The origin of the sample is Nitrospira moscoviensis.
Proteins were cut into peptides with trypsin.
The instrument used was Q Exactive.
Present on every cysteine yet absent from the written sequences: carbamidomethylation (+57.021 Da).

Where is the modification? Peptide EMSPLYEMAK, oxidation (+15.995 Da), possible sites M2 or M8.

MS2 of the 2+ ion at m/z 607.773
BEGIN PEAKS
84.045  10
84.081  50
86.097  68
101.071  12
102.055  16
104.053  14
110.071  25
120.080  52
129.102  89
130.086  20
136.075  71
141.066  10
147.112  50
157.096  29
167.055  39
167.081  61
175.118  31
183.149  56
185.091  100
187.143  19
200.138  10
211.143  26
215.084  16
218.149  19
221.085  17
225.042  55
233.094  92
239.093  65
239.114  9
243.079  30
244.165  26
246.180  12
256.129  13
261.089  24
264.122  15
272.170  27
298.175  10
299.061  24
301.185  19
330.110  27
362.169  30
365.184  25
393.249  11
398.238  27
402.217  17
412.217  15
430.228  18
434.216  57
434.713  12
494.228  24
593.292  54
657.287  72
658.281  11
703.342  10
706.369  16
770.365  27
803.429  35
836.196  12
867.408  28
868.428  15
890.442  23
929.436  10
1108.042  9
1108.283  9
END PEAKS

It is on M8, making the peptide EMSPLYEM(ox)AK. Judged by y7²⁺ at 434.216, y5 at 657.287 and y6 at 770.365, the fit is to M8 and not to M2.

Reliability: 0.99
Annotated peaks:
imm. E-H2O 84.045
imm. K-NH3 84.081
imm. L/I 86.097
a1 102.055
imm. M 104.053
y1-H2O 129.102
y1-NH3 130.086
imm. Y 136.075
y1 147.112
y2-H2O 200.138
y2 218.149
a2 233.094
b2-H2O 243.079
b2 261.089
int SPL 298.175
y3-CH4SO 301.185
b3-H2O 330.110
y3 365.184
y7-CH4SO²⁺ 402.217
y4-CH4SO 430.228
y7²⁺ 434.216
y4 494.228
y5-CH4SO 593.292
y5 657.287
y6-CH4SO 706.369
y6 770.365
y7-CH4SO 803.429